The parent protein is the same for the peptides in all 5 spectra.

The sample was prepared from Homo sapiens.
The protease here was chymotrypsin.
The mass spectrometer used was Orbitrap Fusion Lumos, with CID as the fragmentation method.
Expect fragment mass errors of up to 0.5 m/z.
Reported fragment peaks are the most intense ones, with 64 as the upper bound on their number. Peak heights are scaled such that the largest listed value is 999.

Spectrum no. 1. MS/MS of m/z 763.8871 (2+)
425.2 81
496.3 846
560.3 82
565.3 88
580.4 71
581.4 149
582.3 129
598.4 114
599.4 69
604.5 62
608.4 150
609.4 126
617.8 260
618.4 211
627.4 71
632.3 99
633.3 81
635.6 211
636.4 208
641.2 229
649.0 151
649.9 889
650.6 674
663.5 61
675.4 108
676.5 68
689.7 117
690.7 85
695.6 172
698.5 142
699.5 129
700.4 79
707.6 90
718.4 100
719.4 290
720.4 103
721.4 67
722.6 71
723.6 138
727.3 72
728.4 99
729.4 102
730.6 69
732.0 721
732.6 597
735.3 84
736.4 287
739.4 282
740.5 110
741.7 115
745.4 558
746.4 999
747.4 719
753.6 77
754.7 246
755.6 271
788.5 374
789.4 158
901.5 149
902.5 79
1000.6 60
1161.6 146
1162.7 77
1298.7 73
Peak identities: [(788.5, "y7+"), (901.5, "y8+"), (1000.6, "y9+"), (695.6, "y12++"), (739.4, "b6+"), (1161.6, "b10+"), (1298.7, "b11+"), (649.9, "b11++"), (698.5, "b12++"), (608.4, "b5-H2O+"), (598.4, "a5+"), (740.5, "b6+ iso1"), (789.4, "y7+ iso1"), (902.5, "y8+ iso1"), (1162.7, "b10+ iso1")]
Best candidate: HNM(+15.99)KVLPGMHHPI (confidence 99%)

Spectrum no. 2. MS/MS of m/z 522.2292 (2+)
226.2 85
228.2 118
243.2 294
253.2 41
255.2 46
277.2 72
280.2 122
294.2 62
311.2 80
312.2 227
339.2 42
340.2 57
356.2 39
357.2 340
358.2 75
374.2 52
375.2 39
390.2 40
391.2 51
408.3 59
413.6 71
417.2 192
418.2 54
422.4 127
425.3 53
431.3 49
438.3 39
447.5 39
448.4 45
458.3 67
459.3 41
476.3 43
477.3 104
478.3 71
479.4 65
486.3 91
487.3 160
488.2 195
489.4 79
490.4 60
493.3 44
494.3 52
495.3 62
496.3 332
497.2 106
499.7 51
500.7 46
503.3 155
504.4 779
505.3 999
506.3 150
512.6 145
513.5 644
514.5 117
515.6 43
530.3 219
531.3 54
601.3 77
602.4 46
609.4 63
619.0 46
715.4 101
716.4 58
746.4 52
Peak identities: [(280.2, "y2+"), (417.2, "y3+"), (530.3, "y4+"), (601.3, "y5+"), (715.4, "y6+"), (422.4, "y7++"), (311.2, "b3-H2O+"), (312.2, "b3-NH3+"), (425.3, "b4-H2O+"), (496.3, "b5-H2O+"), (609.4, "b6-H2O+"), (746.4, "b7-H2O+"), (486.3, "a5+"), (513.5, "parent-H2O++"), (418.2, "y3+ iso1"), (531.3, "y4+ iso1"), (716.4, "y6+ iso1")]
Best candidate: EAQNALHNM(+15.99) (confidence 99%)

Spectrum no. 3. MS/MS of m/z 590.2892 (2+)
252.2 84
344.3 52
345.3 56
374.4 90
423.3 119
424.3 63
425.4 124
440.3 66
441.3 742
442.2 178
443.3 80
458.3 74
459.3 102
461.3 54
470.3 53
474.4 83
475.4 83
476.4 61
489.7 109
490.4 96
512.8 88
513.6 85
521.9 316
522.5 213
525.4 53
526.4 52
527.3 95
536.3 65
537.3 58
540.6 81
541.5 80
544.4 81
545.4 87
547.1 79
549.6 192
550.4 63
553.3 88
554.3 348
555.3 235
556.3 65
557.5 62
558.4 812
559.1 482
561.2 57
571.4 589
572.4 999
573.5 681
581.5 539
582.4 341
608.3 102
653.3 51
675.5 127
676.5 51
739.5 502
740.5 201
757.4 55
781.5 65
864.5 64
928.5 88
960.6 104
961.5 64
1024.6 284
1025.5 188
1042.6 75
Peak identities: [(344.3, "y3+"), (441.3, "y4+"), (554.3, "y5+"), (653.3, "y6+"), (781.5, "y7+"), (928.5, "y8+"), (1042.6, "y9+"), (521.9, "y9++"), (252.2, "b2+"), (527.3, "b4+"), (739.5, "b6+"), (1024.6, "b9+"), (423.3, "y4-H2O+"), (536.3, "y5-H2O+"), (608.3, "b5-H2O+"), (581.5, "parent-H2O++"), (442.2, "y4+ iso1"), (740.5, "b6+ iso1"), (1025.5, "b9+ iso1")]
Best candidate: HNM(+15.99)KVLPGMH (confidence 99%)

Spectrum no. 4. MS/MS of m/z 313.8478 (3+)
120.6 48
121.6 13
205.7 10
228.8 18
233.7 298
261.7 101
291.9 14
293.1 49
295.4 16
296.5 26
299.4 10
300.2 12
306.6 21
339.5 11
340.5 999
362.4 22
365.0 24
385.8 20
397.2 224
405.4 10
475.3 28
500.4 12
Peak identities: [(362.4, "y3+"), (475.3, "y4+"), (340.5, "y6++"), (397.2, "b7++ or y7++")]
Best candidate: FIGM(+15.99)ISKK (confidence 99%)

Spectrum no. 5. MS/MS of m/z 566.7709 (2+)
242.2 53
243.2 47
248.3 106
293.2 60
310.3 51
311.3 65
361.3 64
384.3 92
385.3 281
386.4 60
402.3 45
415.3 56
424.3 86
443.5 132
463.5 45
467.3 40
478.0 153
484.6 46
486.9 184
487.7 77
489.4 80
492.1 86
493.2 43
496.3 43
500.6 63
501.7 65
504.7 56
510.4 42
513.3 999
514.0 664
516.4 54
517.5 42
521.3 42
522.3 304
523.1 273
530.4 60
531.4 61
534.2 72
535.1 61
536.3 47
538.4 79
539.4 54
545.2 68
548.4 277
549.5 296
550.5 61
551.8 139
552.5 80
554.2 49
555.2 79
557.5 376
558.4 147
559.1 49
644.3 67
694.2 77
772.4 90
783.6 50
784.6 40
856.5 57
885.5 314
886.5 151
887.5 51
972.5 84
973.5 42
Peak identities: [(248.3, "y3+"), (361.3, "y4+"), (489.4, "y5+"), (385.3, "b3+"), (516.4, "b4+"), (644.3, "b5+"), (772.4, "b6+"), (885.5, "b7+"), (972.5, "b8+"), (557.5, "parent-H2O++"), (386.4, "b3+ iso1"), (886.5, "b7+ iso1"), (973.5, "b8+ iso1")]
Best candidate: QQQMQQISAA (confidence 99%)

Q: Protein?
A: CUGBP Elav-like family member 1 (CELF1, Q92879).

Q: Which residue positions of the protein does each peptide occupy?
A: EAQNALHNM (74-82), HNMKVLPGMH (80-89), HNMKVLPGMHHPI (80-92), FIGMISKK (111-118), QQQMQQISAA (202-211).

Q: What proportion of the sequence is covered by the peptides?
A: 37 out of 486 residues (8%).